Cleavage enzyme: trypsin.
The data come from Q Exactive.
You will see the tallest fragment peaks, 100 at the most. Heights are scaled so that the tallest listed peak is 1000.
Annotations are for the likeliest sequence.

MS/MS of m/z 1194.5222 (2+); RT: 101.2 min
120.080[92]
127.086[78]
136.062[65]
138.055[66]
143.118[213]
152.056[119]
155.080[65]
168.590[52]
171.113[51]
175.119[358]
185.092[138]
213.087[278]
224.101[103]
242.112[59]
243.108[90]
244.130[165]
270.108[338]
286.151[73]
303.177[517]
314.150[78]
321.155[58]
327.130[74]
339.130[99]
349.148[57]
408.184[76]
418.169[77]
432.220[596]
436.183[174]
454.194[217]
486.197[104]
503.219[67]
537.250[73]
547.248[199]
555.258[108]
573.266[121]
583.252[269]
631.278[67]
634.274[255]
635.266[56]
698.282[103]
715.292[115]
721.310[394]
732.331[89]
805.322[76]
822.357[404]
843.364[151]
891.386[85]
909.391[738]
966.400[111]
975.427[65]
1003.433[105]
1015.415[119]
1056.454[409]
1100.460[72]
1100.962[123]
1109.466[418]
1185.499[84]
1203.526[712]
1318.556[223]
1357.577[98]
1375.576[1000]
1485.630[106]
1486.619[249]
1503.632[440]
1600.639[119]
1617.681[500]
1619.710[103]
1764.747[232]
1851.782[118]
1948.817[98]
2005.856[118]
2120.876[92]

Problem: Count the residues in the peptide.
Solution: It has 22 residues.

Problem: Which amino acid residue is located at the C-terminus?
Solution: Arginine, symbol R.

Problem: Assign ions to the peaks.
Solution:
- y1, 175.119
- y2, 303.177
- y3, 432.220
- y4, 547.248
- y5, 634.274
- y6, 721.310
- y7, 822.357
- y8, 909.391
- y9, 1056.454
- y10, 1203.526
- y11, 1318.556
- y12, 1375.576
- y13, 1503.632
- y14, 1617.681
- y15, 1764.747
- y16, 1851.782
- y17, 1948.817
- y18, 2005.856
- y18^2, 1003.433
- y19, 2120.876
- y20^2, 1109.466
- b2, 171.113
- y2-17, 286.151
- y7-17, 805.322
- y8-18, 891.386
- y12-18, 1357.577
- y13-18, 1485.630
- y13-17, 1486.619
- y14-17, 1600.639
- y17-17^2, 966.400
- y20-18^2, 1100.460
- y20-17^2, 1100.962
- a2, 143.118
- GP-28 internal, 127.086
- GP internal, 155.080
- PS internal, 185.092
- PD internal, 213.087
- GPS-18 internal, 224.101
- GPS internal, 242.112
- NQ internal, 243.108
- PDG internal, 270.108
- SFN internal, 349.148
- PDGPS internal, 454.194
- immonium F, 120.080

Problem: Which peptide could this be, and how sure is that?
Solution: GIPDGPSFNQGDFFSTSSDEQR (confidence 99%)

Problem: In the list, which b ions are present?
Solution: b2.

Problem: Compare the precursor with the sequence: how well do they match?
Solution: The theoretical value, m/z 1194.5224, yields a relative error of -0.1 ppm.

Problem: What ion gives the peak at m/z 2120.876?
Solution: m/z 2120.876: y19, the last 19 residues (DGPSFNQGDFFSTSSDEQR), charge 1+.

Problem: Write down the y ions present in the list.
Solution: y1, y2, y3, y4, y5, y6, y7, y8, y9, y10, y11, y12, y13, y14, y15, y16, y17, y18, y19 and y20.